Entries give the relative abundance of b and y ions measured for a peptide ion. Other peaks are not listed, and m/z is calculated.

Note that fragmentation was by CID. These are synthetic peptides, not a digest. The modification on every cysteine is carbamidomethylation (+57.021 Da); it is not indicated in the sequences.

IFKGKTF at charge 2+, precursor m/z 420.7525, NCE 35
166.09,9 <y1>
261.16,21 <b2>
267.13,9 <y2>
290.68,12 <y5++>
338.21,9 <b6++>
364.21,40 <y6++>
389.25,4 <b3>
395.23,2 <y3>
446.28,2 <b4>
452.25,28 <y4>
574.37,17 <b5>
580.35,100 <y5>
675.42,6 <b6>
727.41,23 <y6>

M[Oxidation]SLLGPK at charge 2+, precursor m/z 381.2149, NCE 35
235.07,21 <b2>
244.17,8 <y2>
301.19,100 <y3>
348.16,25 <b3>
414.27,42 <y4>
461.24,12 <b4>
527.36,42 <y5>
614.39,29 <y6>
615.32,8 <b6>

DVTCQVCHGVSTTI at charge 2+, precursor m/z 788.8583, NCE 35
233.15,3 <y2>
316.15,2 <b3>
334.20,2 <y3>
357.69,2 <y7++>
421.23,8 <y4>
520.30,1 <y5>
529.21,2 <b9++>
551.27,1 <y10++>
577.32,1 <y6>
578.75,7 <b10++>
604.24,2 <b5>
622.26,6 <b11++>
631.29,3 <y11++>
672.79,7 <b12++>
681.81,7 <y12++>
703.31,7 <b6>
714.38,100 <y7>
723.31,26 <b13++>
731.34,10 <y13++>
863.34,2 <b7>
874.41,7 <y8>
973.48,4 <y9>
1000.40,2 <b8>
1057.42,1 <b9>
1101.54,2 <y10>
1156.49,54 <b10>
1243.52,12 <b11>
1261.57,1 <y11>
1344.57,9 <b12>

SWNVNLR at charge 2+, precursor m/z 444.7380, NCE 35
175.12,2 <y1>
274.12,55 <b2>
288.20,3 <y2>
308.18,1 <y5++>
388.16,6 <b3>
401.22,6 <y6++>
402.25,19 <y3>
487.23,9 <b4>
501.31,15 <y4>
601.27,2 <b5>
615.36,100 <y5>
714.36,2 <b6>